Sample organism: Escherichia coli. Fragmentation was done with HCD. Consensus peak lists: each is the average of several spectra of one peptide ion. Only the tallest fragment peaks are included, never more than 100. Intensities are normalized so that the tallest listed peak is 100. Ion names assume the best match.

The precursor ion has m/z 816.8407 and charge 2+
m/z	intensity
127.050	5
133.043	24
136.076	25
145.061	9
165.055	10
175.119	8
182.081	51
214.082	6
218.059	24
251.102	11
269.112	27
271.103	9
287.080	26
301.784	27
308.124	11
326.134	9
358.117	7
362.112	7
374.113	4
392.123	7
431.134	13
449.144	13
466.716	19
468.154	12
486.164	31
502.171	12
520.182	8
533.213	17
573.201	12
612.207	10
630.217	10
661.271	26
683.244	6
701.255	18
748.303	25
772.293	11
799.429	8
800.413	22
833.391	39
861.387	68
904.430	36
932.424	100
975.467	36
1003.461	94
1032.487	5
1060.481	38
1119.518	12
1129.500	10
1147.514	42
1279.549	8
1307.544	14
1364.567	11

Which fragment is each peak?
182.081 is y1, 269.112 is y2, 326.134 is y3, 486.164 is y4, 573.201 is y5, 630.217 is y6, 701.255 is y7, 772.293 is y8, 533.213 is b4, 661.271 is b5, 748.303 is b6, 861.387 is b7, 932.424 is b8, 466.716 is b8(2+), 1003.461 is b9, 1060.481 is b10, 1147.514 is b11, 1307.544 is b12, 1364.567 is b13, 251.102 is y2-H2O, 308.124 is y3-H2O, 468.154 is y4-H2O, 612.207 is y6-H2O, 683.244 is y7-H2O, 1129.500 is b11-H2O, 833.391 is a7, 904.430 is a8, 975.467 is a9, 1032.487 is a10, 1119.518 is a11, 1279.549 is a12, 127.050 is internal-GS-H2O, 145.061 is internal-GS, 218.059 is internal-C[+57.0215]G, 362.112 is internal-GSC[+57.0215]G, 392.123 is internal-SC[+57.0215]GS, 133.043 is C(cam) immonium, 136.076 is Y immonium

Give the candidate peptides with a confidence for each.
RC[+57.0215]SEQSLAAGSC[+57.0215]GSY (99%)

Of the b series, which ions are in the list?
b4, b5, b6, b7, b8, b9, b10, b11, b12 and b13.

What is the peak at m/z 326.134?
The signal at m/z 326.134 is annotated y3: the last 3 residues (GSY), charge 1+.